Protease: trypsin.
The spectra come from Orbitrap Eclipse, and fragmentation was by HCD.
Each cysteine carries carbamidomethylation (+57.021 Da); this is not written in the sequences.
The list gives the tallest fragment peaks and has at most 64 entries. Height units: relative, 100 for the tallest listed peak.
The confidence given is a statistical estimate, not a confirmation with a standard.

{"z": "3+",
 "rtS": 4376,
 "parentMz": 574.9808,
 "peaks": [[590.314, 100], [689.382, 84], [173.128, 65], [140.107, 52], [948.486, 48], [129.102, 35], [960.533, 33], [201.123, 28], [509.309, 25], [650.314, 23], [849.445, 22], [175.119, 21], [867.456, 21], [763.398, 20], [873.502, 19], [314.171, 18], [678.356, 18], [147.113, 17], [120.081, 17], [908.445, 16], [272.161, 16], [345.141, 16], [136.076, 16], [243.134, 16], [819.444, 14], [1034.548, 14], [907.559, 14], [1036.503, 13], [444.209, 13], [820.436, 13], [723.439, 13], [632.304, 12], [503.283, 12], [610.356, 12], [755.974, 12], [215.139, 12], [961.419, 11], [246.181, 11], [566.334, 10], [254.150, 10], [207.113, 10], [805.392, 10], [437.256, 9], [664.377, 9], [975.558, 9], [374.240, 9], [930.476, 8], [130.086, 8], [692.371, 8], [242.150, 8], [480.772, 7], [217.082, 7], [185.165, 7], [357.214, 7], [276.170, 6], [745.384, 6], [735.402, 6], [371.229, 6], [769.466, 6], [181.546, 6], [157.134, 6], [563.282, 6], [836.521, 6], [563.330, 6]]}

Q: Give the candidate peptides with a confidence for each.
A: FKGTESISK[Propionyl]VSEQVK (90%)

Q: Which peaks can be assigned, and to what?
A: 147.113 y1, 246.181 y2, 374.240 y3, 503.283 y4, 590.314 y5, 689.382 y6, 873.502 y7, 437.256 y7(2+), 960.533 y8, 480.772 y8(2+), 276.170 b2, 563.282 b5, 650.314 b6, 763.398 b7, 1034.548 b9, 129.102 y1-H2O, 130.086 y1-NH3, 357.214 y3-NH3, 632.304 b6-H2O, 745.384 b7-H2O, 735.402 a7, 345.141 int. SEQ, 371.229 int. SK[Propionyl]V, 444.209 int. VSEQ, 120.081 F immonium

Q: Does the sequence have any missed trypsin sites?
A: Missed cleavages: 1; C-terminal to K2.

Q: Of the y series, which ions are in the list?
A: y1, y2, y3, y4, y5, y6, y7 and y8.

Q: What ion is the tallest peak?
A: m/z 590.314 is labelled y5, which refers to the last 5 residues (SEQVK), charge 1+.